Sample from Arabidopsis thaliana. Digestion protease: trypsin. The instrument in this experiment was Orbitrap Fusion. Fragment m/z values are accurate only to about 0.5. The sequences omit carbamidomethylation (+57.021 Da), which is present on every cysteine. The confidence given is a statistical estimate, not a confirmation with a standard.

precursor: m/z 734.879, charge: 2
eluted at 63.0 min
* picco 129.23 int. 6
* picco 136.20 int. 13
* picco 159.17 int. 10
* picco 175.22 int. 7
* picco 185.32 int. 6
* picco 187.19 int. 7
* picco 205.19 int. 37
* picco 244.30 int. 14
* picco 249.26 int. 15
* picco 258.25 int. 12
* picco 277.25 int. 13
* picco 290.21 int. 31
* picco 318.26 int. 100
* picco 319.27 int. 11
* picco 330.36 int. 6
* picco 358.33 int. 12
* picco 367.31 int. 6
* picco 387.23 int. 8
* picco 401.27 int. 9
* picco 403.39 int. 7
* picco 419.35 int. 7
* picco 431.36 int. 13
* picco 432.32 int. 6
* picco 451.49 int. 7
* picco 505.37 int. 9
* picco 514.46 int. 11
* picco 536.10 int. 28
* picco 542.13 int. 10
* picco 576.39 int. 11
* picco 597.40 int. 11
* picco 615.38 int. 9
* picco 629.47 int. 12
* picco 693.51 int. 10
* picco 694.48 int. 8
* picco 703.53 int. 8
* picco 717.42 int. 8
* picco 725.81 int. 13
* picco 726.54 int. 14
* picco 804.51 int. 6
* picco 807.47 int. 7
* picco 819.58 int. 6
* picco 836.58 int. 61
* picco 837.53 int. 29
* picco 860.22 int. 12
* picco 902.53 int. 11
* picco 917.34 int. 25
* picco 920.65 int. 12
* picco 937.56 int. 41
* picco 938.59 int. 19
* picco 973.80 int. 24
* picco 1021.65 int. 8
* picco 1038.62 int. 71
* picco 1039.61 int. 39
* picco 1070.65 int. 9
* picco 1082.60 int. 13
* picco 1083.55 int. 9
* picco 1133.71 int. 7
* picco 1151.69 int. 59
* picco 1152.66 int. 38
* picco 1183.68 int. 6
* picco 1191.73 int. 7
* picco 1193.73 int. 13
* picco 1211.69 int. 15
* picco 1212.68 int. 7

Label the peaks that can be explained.
244.30 (y2); 358.33 (y3); 505.37 (y4); 576.39 (y5); 836.58 (y7); 937.56 (y8); 1038.62 (y9); 1151.69 (y10); 205.19 (b2); 318.26 (b3); 431.36 (b4); 129.23 (y1-H2O); 819.58 (y7-NH3); 920.65 (y8-NH3); 1021.65 (y9-NH3); 1133.71 (y10-H2O); 187.19 (b2-H2O); 514.46 (b5-H2O); 615.38 (b6-H2O); 290.21 (a3); 403.39 (a4); 725.81 (precursor-H2O²⁺); 136.20 (Imm-Y); 837.53 (y7 M+1); 938.59 (y8 M+1); 1039.61 (y9 M+1); 1152.66 (y10 M+1)

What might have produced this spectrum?
M(+15.99)GLLTTPYAFNPK
Estimated confidence: 0.99

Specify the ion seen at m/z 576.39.
The identity of the m/z 576.39 peak is y5: the last 5 residues (AFNPK), charge 1+.

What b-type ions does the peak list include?
b2, b3 and b4.

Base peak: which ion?
For m/z 318.26, the assignment is b3: the first 3 residues (MGL), charge 1+.

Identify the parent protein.
AT5G66420 protein (At5g66420, Q9FJZ7), residues 631 to 643; the same sequence is also encoded elsewhere (other genes: 3).